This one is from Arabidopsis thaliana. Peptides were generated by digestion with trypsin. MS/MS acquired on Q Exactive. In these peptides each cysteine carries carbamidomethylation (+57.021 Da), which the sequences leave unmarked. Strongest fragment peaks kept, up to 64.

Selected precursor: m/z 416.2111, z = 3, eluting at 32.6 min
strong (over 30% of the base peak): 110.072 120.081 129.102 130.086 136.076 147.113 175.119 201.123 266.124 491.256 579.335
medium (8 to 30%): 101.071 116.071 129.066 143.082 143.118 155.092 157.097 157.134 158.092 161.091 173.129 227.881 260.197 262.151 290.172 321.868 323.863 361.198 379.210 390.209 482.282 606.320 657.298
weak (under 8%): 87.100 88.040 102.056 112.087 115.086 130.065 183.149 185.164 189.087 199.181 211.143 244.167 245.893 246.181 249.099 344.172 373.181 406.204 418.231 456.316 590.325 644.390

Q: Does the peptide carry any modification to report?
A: The answer is no.

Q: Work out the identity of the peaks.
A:
175.119: y1
262.151: y2
390.209: y3
491.256: y4
590.325: y5
266.124: b2
379.210: b3
657.298: b5
158.092: y1-NH3
373.181: y3-NH3
344.172: y6-H2O^2
249.099: b2-NH3
361.198: b3-H2O
173.129: internal VT-CO
201.123: internal VT
88.040: D immonium
101.071: Q immonium
110.072: H immonium
112.087: R-NH3 immonium
136.076: Y immonium

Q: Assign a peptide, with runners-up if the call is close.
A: {"HQIYDVTQSR": "99%"}

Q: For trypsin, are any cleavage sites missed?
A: Missed sites: 0.